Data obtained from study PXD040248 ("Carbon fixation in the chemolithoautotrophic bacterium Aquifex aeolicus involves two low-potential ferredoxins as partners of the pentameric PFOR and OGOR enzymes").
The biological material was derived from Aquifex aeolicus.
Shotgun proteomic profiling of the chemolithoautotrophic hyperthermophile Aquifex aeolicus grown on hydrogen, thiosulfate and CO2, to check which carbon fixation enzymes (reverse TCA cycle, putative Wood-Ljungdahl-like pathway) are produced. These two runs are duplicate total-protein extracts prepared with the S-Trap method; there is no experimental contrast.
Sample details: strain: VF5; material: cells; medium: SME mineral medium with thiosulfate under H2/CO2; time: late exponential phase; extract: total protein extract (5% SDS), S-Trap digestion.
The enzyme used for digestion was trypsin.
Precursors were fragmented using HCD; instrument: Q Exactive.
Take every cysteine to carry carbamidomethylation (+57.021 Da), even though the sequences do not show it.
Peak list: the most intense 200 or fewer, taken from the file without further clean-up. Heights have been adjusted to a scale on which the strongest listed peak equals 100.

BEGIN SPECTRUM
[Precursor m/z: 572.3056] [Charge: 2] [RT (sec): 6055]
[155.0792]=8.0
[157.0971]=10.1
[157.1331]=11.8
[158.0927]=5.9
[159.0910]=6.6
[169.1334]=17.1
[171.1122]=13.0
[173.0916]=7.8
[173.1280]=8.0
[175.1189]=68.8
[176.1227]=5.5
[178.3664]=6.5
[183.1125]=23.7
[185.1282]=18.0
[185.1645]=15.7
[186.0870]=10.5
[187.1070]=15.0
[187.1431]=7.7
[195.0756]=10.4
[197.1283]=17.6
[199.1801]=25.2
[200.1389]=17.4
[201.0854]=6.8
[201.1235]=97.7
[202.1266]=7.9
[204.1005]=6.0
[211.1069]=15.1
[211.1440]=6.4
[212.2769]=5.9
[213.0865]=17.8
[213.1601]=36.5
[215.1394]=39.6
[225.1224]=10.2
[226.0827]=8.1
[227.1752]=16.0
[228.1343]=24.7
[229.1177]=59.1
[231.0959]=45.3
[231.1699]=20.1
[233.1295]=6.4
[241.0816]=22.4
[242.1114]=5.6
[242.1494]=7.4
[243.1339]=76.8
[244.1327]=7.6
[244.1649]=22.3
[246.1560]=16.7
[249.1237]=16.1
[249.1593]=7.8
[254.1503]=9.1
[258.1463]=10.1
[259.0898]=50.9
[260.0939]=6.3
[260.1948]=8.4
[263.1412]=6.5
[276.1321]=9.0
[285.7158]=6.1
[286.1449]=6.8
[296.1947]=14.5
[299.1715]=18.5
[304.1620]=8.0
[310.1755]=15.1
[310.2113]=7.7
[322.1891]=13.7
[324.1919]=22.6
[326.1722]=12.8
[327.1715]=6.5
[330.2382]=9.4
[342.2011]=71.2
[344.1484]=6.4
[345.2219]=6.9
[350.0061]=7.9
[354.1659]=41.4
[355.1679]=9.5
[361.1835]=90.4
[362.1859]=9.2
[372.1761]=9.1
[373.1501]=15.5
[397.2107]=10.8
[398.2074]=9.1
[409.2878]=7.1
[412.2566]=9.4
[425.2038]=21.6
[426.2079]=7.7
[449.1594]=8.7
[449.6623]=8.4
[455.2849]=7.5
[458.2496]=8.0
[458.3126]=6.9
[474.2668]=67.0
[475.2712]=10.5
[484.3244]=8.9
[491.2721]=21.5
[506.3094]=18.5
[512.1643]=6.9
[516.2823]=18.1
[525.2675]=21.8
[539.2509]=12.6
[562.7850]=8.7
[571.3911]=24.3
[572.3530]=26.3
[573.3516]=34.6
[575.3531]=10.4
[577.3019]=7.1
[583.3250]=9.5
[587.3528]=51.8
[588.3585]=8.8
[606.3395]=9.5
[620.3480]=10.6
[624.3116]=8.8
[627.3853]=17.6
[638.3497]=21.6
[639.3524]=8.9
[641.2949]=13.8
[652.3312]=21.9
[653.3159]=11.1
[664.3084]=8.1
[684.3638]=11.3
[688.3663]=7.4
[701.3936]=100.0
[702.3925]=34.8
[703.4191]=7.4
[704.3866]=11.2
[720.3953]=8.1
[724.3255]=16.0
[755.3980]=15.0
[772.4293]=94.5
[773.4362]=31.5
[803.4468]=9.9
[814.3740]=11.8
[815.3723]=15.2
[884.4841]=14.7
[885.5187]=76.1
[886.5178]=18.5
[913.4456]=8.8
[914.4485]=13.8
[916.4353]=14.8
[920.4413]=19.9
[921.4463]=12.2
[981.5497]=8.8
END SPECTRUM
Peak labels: internal-LA-CO = 157.1331, y(1)-NH3 = 158.0927, internal-IG = 171.1122, y(1) = 175.1189, y(1) isotope = 176.1227, internal-LA = 185.1282, internal-AN = 186.0870, internal-LI-CO = 199.1801, internal-NL-CO = 200.1389, internal-EL-CO = 215.1394, internal-EL-H2O = 225.1224, internal-LI = 227.1752, internal-NL = 228.1343, a(2) = 231.0959, b(2)-H2O = 241.0816, internal-EL = 243.1339, b(2) = 259.0898, b(2) isotope = 260.0939, internal-LAN = 299.1715, y(2) = 304.1620, b(3)-H2O = 354.1659, b(3)-H2O isotope = 355.1679, y(3) = 361.1835, y(3) isotope = 362.1859, b(3) = 372.1761, internal-LANL = 412.2566, b(4)-H2O = 425.2038, b(4)-H2O isotope = 426.2079, y(4) = 474.2668, y(4) isotope = 475.2712, b(5)-H2O = 539.2509, y(5) = 587.3528, y(5) isotope = 588.3585, b(6)-H2O = 652.3312, b(6)-NH3 = 653.3159, y(6)-NH3 = 684.3638, y(6) = 701.3936, y(6) isotope = 702.3925, y(7)-NH3 = 755.3980, y(7) = 772.4293, y(7) isotope = 773.4362, y(8) = 885.5187, y(8) isotope = 886.5178
Interpretation: EELANLIGER
Probability correct: 0.99
Mods: none
Calculated mass: 1142.5932 Da
Mass error: +3.1 ppm
Explained intensity: 48%
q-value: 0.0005
From protein: Peptidoglycan associated lipoprotein (pal, O67903)
Position in protein: 181-190
Measured neutral mass: 1142.597 Da
Specificity: one end was not made by the enzyme
Order not shown by the fragments: none